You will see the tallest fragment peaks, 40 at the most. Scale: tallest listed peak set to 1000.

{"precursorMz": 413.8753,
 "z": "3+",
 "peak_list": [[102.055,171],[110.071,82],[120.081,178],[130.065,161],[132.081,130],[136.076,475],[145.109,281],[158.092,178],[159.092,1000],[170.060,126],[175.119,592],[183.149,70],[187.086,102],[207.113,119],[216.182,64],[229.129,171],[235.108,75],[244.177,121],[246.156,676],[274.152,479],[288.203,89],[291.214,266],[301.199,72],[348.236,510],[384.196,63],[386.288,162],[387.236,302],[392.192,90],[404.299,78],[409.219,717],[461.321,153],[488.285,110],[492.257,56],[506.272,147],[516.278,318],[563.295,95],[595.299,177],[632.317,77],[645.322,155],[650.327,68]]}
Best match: [+144.1021]-ELEEWYAR
Match confidence: 99%
Precursor error: -1.0 ppm; Matched intensity: 68%; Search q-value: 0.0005; Protein: Clathrin light chain A (Clta, O08585); Protein positions: 141-148; Taxon: Mus musculus; Measured neutral mass: 1238.604 Da
What each peak is:
175.119: y(1)
246.156: y(2)
409.219: y(3)
595.299: y(4)
274.152: b(1)
387.236: b(2)
516.278: b(3)
645.322: b(4)
158.092: y(1)-17
229.129: y(2)-17
392.192: y(3)-17
488.285: a(3)
207.113: int YA-28
235.108: int YA
102.055: imm. E
136.076: imm. Y
159.092: imm. W
145.109: cleaved tag

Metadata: In terms of species, the sample is from Mus musculus. The proteins were cleaved with trypsin. Source instrument: Q Exactive.